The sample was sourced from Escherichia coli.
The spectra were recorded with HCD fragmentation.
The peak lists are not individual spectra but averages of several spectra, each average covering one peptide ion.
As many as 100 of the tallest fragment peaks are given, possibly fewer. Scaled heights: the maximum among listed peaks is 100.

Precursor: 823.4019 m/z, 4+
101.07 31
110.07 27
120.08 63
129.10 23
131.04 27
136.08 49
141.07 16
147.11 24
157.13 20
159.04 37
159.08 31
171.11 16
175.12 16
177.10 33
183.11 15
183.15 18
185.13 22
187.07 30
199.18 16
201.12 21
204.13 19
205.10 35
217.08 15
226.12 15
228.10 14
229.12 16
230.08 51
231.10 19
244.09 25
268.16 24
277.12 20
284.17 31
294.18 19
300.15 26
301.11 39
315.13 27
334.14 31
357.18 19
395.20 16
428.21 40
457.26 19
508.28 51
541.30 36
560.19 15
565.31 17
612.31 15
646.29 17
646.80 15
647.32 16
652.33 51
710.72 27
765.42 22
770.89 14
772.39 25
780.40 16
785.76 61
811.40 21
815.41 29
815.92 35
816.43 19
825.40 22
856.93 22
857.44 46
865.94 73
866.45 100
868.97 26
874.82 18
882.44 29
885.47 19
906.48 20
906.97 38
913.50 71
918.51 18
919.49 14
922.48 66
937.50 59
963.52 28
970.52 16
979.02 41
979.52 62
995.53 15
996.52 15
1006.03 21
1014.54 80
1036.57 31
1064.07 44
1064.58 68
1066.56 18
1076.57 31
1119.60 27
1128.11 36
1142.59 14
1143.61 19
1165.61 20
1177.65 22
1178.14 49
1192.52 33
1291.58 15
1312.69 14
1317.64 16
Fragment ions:
| m/z | ion |
|---|---|
| 101.07 | imm Q |
| 110.07 | imm H |
| 120.08 | imm F |
| 129.10 | y1-H2O |
| 147.11 | y1 |
| 159.08 | a2 |
| 187.07 | b2 |
| 284.17 | y2 |
| 301.11 | b3 |
| 357.18 | int(EVQ) |
| 770.89 | y13-H2O++ |
| 815.41 | y14++ |
| 815.92 | y14++ iso1 |
| 825.40 | y7 |
| 856.93 | y15-H2O++ |
| 865.94 | y15++ |
| 866.45 | y15++ iso1 |
| 922.48 | y16++ |
| 970.52 | y17-NH3++ |
| 979.02 | y17++ |
| 979.52 | y17++ iso1 |
| 1006.03 | y18-NH3++ |
| 1014.54 | y18++ |
| 1064.07 | y19++ |
| 1064.58 | y19++ iso1 |
| 1119.60 | y20-NH3++ |
| 1128.11 | y20++ |
| 1177.65 | y21++ |
| 1178.14 | y21++ iso1 |
| 1317.64 | y11 |
Leading candidate: DAND(mmts)TGSTEVQVALLTAQINHLQGHFAEHK
Assignment confidence: 0.99
Calculated mass: 3289.5786 Da; Cleavages seen: 14 of 29; Protein: Small ribosomal subunit protein uS15 (rpsO, P0ADZ4)